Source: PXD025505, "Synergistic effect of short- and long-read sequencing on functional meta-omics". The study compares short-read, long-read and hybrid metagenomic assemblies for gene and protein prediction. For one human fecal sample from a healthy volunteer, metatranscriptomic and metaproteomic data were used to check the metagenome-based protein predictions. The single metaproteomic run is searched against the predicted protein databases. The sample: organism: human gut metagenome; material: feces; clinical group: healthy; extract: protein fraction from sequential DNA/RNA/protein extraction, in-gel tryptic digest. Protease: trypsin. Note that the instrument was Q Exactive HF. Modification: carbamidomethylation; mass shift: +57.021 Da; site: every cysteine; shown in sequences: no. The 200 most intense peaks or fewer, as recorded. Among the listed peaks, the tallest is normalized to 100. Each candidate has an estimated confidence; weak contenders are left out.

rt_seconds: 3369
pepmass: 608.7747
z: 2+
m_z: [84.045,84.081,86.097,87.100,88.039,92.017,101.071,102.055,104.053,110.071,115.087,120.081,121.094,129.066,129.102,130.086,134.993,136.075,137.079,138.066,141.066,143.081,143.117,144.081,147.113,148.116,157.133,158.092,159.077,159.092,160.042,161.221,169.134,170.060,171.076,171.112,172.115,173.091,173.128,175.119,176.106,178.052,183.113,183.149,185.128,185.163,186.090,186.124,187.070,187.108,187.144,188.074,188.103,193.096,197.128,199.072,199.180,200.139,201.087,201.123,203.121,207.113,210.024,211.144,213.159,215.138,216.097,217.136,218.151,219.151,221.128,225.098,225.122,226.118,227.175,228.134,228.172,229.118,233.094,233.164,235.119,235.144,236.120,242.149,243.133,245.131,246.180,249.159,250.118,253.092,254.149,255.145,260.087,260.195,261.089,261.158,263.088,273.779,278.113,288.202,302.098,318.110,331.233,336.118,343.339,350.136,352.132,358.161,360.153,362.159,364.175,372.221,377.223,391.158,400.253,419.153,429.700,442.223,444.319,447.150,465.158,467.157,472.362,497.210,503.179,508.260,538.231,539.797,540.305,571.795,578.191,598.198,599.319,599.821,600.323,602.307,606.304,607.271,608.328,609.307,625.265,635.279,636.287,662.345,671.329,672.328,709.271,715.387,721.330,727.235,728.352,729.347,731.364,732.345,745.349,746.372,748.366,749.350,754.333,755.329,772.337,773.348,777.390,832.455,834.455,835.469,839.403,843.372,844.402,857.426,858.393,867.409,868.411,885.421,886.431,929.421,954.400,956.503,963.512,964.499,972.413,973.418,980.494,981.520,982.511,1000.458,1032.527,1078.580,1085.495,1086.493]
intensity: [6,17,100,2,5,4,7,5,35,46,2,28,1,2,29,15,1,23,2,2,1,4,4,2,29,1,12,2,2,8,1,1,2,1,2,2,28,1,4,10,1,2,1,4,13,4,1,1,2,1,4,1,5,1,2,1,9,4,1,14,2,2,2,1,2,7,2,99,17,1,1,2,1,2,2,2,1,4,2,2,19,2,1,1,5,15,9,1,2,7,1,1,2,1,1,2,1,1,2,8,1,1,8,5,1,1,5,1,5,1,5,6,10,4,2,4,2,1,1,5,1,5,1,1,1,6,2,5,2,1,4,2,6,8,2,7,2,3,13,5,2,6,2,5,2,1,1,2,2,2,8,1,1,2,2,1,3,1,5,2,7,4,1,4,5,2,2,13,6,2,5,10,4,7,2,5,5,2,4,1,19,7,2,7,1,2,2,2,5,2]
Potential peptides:
1. MLEDGYMMVK (0.99)
Formula: C52H85N11O16S3 | Precursor error: +0.9 ppm | Share of listed intensity explained: 46% | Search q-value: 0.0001 | Stretches of unproven order: none
Labelled peaks: {"86.097": "L/I immonium", "217.136": "a(2)", "104.053": "M immonium", "147.113": "y(1)", "129.102": "y(1)-H2O", "136.075": "Y immonium", "972.413": "y(8)", "84.081": "K-NH3 immonium", "245.131": "b(2)", "130.086": "y(1)-NH3", "843.372": "y(7)", "377.223": "y(3)", "246.180": "y(2)", "728.352": "y(6)", "973.418": "y(8) isotope", "215.138": "int LE-CO", "508.260": "y(4)", "84.045": "E-H2O immonium", "102.055": "E immonium", "1085.495": "y(9)", "88.039": "D immonium", "243.133": "int LE", "336.118": "int DGY", "352.132": "int GYM", "954.400": "y(8)-H2O", "467.157": "int DGYM", "87.100": "L/I immonium isotope", "137.079": "Y immonium isotope", "671.329": "y(5)", "1086.493": "y(9) isotope", "225.122": "int LE-H2O", "672.328": "y(5) isotope", "358.161": "int LED", "263.088": "int MM", "465.158": "int EDGY", "302.098": "int EDG", "228.172": "y(2)-H2O", "148.116": "y(1) isotope"}